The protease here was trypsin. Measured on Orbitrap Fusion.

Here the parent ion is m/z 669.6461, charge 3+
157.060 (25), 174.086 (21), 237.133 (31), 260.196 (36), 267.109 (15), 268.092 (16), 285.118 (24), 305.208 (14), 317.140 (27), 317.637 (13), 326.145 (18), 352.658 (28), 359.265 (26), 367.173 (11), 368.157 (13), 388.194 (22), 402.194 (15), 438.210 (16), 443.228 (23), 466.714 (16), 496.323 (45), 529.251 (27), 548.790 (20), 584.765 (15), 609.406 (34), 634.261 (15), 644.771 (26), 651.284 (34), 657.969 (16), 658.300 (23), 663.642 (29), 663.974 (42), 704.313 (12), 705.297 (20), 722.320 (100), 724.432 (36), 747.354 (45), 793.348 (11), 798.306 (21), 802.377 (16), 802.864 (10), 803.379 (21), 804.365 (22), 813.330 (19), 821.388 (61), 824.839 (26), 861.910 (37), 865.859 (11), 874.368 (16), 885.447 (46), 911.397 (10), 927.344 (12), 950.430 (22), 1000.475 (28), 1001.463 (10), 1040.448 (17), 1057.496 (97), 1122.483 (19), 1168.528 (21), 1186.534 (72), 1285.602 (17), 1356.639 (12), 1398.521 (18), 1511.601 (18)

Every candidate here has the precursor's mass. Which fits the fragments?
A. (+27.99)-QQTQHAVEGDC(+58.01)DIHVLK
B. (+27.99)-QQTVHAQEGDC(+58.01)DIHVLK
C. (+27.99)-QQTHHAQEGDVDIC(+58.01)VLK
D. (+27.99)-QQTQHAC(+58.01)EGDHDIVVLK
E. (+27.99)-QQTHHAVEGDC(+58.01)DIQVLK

Candidate A, (+27.99)-QQTQHAVEGDC(+58.01)DIHVLK.

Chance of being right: 85%
Peak annotations:
157.06,b1
237.13,int. HV
260.20,y2
267.11,b2-H2O
268.09,b2-NH3
285.12,b2
305.21,y5^2+
317.14,b5-H2O^2+
326.15,b5^2+
352.66,b6-H2O^2+
359.27,y3
367.17,int. TQH
368.16,b3-H2O
402.19,b7-H2O^2+
438.21,int. TQHA
443.23,y7^2+
466.71,b8-H2O^2+
496.32,y4
529.25,y9^2+
584.77,y10-H2O^2+
609.41,y5
634.26,b5-NH3
651.28,b5
663.64,parent-H2O^3+
663.97,parent-NH3^3+
704.31,b6-H2O
705.30,b6-NH3
722.32,b6
724.43,y6
747.35,y13^2+
802.38,y14-H2O^2+
802.86,y14-NH3^2+
803.38,b7-H2O
804.37,b7-NH3
821.39,b7
824.84,b14^2+
861.91,y15^2+
865.86,b15-NH3^2+
874.37,b15^2+
885.45,y7
950.43,b8
1000.48,y8
1057.50,y9
1122.48,b10
1168.53,y10-H2O
1186.53,y10
1285.60,y11
1356.64,y12
1398.52,b12
1511.60,b13